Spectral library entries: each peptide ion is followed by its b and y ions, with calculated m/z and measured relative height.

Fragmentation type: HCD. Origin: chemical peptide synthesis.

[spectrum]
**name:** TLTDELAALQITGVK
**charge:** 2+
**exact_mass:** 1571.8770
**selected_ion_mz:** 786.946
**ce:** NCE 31
add_peak(147.113, 21) = y1
add_peak(215.139, 80) = b2
add_peak(246.181, 5) = y2
add_peak(303.203, 16) = y3
add_peak(316.187, 10) = b3
add_peak(404.250, 38) = y4
add_peak(431.214, 13) = b4
add_peak(517.334, 30) = y5
add_peak(560.256, 18) = b5
add_peak(645.393, 36) = y6
add_peak(673.340, 11) = b6
add_peak(758.477, 56) = y7
add_peak(815.415, 8) = b8
add_peak(829.514, 92) = y8
add_peak(900.551, 100) = y9
add_peak(1013.635, 52) = y10
add_peak(1142.678, 21) = y11
add_peak(1257.705, 38) = y12
add_peak(1358.753, 51) = y13

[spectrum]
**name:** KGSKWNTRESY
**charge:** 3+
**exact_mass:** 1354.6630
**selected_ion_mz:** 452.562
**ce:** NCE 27
add_peak(182.081, 9) = y1
add_peak(269.113, 4) = y2
add_peak(273.156, 2) = b3
add_peak(294.169, 2) = b5^2+
add_peak(401.251, 4) = b4
add_peak(478.217, 3) = y7^2+
add_peak(479.764, 1) = b8^2+
add_peak(542.265, 4) = y8^2+
add_peak(544.286, 2) = b9^2+
add_peak(554.257, 4) = y4
add_peak(585.781, 9) = y9^2+
add_peak(587.802, 7) = b10^2+
add_peak(614.291, 100) = y10^2+
add_peak(655.305, 9) = y5
add_peak(769.348, 14) = y6
add_peak(955.427, 7) = y7

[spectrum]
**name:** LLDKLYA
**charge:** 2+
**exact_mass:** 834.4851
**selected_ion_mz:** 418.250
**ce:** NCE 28
add_peak(227.175, 24) = b2
add_peak(253.118, 14) = y2
add_peak(342.202, 3) = b3
add_peak(361.708, 2) = y6^2+
add_peak(366.202, 8) = y3
add_peak(470.297, 49) = b4
add_peak(494.297, 12) = y4
add_peak(583.381, 17) = b5
add_peak(609.324, 100) = y5
add_peak(722.408, 51) = y6
add_peak(746.445, 6) = b6

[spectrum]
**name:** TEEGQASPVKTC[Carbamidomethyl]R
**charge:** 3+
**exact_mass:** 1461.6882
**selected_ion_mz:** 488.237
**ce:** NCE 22
add_peak(231.098, 25) = b2
add_peak(360.140, 4) = b3
add_peak(380.710, 2) = y6^2+
add_peak(424.226, 3) = y7^2+
add_peak(459.745, 4) = y8^2+
add_peak(523.774, 3) = y9^2+
add_peak(552.285, 23) = y10^2+
add_peak(616.806, 100) = y11^2+
add_peak(681.328, 9) = y12^2+
add_peak(760.413, 1) = y6

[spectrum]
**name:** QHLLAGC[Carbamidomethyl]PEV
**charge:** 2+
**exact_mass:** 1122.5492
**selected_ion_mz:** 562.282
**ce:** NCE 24
add_peak(118.086, 6) = y1
add_peak(247.129, 3) = y2
add_peak(266.125, 3) = b2
add_peak(344.182, 86) = y3
add_peak(379.209, 4) = b3
add_peak(390.695, 5) = b7^2+
add_peak(439.221, 5) = b8^2+
add_peak(492.293, 5) = b4
add_peak(503.742, 25) = b9^2+
add_peak(563.330, 11) = b5
add_peak(620.352, 10) = b6
add_peak(632.271, 5) = y6
add_peak(780.382, 100) = b7
add_peak(877.435, 3) = b8
add_peak(1006.477, 12) = b9